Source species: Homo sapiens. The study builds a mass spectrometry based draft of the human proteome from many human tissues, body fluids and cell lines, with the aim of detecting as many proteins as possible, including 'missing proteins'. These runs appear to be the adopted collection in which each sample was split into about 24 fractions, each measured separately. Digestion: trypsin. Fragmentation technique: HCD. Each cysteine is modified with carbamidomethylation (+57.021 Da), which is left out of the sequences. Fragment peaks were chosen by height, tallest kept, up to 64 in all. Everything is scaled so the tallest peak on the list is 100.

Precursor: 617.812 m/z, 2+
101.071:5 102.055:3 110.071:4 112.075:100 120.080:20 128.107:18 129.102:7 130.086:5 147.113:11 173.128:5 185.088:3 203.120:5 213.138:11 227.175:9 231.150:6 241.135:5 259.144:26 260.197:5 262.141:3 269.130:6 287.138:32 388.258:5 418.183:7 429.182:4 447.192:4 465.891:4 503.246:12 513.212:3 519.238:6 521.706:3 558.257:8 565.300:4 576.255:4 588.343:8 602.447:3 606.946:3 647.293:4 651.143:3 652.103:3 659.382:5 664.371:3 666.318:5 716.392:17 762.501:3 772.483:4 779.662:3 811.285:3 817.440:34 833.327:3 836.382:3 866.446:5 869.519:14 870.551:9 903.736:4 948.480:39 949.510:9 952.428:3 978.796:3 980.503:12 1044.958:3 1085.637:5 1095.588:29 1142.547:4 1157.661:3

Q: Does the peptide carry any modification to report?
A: Yes. To be listed: acetylation on the N-terminus.

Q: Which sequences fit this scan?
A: [Acetyl]-PFMTGAAEQIK
Estimated probability: 99%

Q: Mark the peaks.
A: 147.113 y1, 260.197 y2, 388.258 y3, 588.343 y5, 659.382 y6, 716.392 y7, 817.440 y8, 948.480 y9, 287.138 b2, 418.183 b3, 576.255 b5, 647.293 b6, 129.102 y1-H2O, 130.086 y1-NH3, 269.130 b2-H2O, 112.075 a1, 259.144 a2, 101.071 Q immonium, 102.055 E immonium, 120.080 F immonium

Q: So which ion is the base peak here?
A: At m/z 112.075 the ion is a1, which denotes the first residue (P), charge 1+, minus CO.